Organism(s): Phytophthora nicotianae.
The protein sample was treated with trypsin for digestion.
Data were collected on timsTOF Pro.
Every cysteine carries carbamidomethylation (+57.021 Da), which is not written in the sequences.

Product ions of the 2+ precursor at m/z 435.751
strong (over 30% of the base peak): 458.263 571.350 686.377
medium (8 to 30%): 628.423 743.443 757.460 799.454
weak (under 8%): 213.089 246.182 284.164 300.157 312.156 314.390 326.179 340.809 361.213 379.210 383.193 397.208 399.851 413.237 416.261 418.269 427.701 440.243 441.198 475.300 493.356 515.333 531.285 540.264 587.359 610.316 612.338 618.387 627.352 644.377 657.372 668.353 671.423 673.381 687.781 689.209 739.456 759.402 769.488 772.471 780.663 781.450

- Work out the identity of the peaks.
  y2 at 246.182; y3 at 361.213; y4 at 458.263; y5 at 571.350; y6 at 686.377; y7 at 799.454; b3 at 300.157; b4 at 413.237; y4-18 at 440.243; y6-18 at 668.353; y7-18 at 781.450; internal PD at 213.089; internal PDV at 312.156; internal DLPD at 441.198

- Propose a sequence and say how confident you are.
  ALDLPDVK
Confidence: 0.99

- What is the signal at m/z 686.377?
  It is y6 at m/z 686.377: the last 6 residues (DLPDVK), charge 1+.

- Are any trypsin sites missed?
  Count: 0.

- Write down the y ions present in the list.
  y2, y3, y4, y5, y6 and y7.

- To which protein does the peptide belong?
  Transmembrane protein (L917_11290, W2KXC5), residues 290 to 297; number of other genes with the same peptide: 2.